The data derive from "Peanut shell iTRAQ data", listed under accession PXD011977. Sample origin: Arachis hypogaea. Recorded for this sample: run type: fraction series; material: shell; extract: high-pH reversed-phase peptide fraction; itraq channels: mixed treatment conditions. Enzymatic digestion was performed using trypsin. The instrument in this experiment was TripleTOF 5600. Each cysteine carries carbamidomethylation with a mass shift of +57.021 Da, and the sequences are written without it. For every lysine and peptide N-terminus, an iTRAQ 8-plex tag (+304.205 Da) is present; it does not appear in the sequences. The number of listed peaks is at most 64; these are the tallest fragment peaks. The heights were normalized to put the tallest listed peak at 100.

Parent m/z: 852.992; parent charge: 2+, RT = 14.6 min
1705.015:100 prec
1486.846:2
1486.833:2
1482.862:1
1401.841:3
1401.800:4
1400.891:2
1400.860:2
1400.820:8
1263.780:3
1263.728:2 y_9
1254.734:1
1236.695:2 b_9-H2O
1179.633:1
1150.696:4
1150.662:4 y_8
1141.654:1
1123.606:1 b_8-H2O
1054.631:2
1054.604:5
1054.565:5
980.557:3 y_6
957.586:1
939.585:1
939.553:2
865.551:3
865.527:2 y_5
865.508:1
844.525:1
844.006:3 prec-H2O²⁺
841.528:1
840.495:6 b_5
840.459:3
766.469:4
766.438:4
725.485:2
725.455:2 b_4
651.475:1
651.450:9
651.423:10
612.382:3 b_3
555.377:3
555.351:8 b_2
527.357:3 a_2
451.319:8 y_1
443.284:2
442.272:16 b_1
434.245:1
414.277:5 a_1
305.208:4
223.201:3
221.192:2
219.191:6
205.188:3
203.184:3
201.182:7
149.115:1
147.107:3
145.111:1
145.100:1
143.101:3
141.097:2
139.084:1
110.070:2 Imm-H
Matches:
  HIGIDTEALK - firm
Mods: only the fixed ones | Calculated mass: 1704.0031 Da | Bond coverage: 6 of 9 | Species: Arachis hypogaea | Order taken from the database: T6-L9